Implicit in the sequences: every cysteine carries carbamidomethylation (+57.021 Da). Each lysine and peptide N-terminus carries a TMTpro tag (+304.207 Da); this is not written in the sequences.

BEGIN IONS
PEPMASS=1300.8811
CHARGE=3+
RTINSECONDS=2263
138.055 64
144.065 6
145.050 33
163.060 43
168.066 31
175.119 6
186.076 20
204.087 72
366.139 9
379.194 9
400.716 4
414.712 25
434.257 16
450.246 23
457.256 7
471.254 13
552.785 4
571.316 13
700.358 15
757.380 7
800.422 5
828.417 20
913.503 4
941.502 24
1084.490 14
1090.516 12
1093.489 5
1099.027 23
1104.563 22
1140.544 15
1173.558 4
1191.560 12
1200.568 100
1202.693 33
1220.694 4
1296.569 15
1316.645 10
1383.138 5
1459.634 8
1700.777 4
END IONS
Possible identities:
#1 EHEGAIYPDN[+1702.5813]TTDFQR picked at isotope +1 - 0.90
Modified residues: an N-glycan of composition HexNAc2Hex8 on N10
Monoisotopic mass: 3898.6222 Da
Explained intensity: 73%
Backbone bonds with an ion: 10 of 15
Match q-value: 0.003
Source protein: Ceruloplasmin (CP, P00450)
Peak labels: Y1^2 1200.57, ox HexNAc 204.09, ox HexNAc fragment 138.06, ox HexNAc-2H2O 168.07, b5^2 414.71, b6 941.50, y3 450.25, Y0^2 1099.03, b7 1104.56, b5 828.42, ox HexNAc-H2O 186.08, b1 434.26, b3 700.36, b6^2 471.25, b2 571.32, b9 1316.65, ox HexHexNAc 366.14, b4^2 379.19, b4 757.38, ox HexNAc fragment 144.07, y1 175.12, y9 1093.49, Y3^2 1383.14, a5 800.42, b7^2 552.79, a6 913.50

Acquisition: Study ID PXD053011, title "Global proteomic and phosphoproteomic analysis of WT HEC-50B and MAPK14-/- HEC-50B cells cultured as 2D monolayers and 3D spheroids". The specimen is from Homo sapiens. Experimental condition: strain: HEC-50B; material: cells; time: 12 days culture; extract: phosphopeptides (Fe-NTA enrichment); mixed conditions: wild type and MAPK14 knockout, 2D monolayer and 3D spheroid; fraction: 4. Protein digestion was performed with trypsin. Spectra were recorded on Orbitrap Exploris 480 using HCD fragmentation.